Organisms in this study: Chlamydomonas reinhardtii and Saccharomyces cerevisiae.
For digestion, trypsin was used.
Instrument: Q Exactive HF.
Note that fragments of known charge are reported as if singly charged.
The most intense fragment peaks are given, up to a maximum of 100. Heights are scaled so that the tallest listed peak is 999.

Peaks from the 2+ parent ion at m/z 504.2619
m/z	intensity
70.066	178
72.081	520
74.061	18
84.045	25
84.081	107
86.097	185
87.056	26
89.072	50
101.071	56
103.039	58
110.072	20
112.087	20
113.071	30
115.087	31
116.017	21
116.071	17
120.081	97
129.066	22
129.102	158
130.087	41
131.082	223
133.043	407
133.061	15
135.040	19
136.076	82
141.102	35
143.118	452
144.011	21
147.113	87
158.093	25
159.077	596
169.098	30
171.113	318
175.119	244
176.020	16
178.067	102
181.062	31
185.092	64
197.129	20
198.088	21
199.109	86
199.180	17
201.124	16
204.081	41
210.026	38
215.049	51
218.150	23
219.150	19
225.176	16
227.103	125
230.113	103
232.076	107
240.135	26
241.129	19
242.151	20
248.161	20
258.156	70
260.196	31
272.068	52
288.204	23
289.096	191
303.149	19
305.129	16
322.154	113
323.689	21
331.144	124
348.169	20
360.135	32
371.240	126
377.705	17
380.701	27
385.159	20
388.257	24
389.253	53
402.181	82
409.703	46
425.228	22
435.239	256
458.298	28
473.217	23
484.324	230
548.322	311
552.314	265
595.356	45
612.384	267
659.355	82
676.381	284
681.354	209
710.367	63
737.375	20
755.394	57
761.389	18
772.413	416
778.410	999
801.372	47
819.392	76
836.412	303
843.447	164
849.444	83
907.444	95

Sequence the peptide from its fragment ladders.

The precursor at m/z 504.2619, charge 2+, has a neutral mass of 1006.509 Da.

y ladder as read from the C-terminus, with water plus a proton (19.018) as the base:
y1 175.119: +156.101 = R
y2 288.204: +113.085 = L/I
y3 389.253: +101.049 = T
y4 552.314: +163.061 = Y
y5 681.354: +129.040 = E
y6 778.410: +97.056 = P
y7 849.444: +71.034 = A
MH+ exceeds the last y ion by 158.07, corresponding to possibly A + S, or G + T (order not shown)

b ladder from the N-terminus, baseline proton = 1.007:
b2 159.077: +158.070 = possibly A + S, or G + T (order not shown)
b3 230.113: +71.036 = A

Putting the steps together: <gap 158.070>APEYTLR. This is not a full sequence. L stands for leucine or isoleucine, which have the same mass.

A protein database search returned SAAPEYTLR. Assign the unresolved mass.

- SA: calculated 158.069, observed 158.070
The peptide's calculated mass is 1006.508 Da.

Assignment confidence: confident, 99%
Labelled peaks:
70.066,imm. P
74.061,imm. T
84.045,imm. E-H2O
86.097,imm. L/I
112.087,imm. R-NH3
131.082,a2
136.076,imm. Y
158.093,y1-NH3
159.077,b2
175.119,y1
230.113,b3
240.135,AAP internal
288.204,y2
371.240,y3-H2O
380.701,y6-H2O++
389.253,y3
425.228,y7++
552.314,y4
681.354,y5
761.389,y6-NH3
778.410,y6
849.444,y7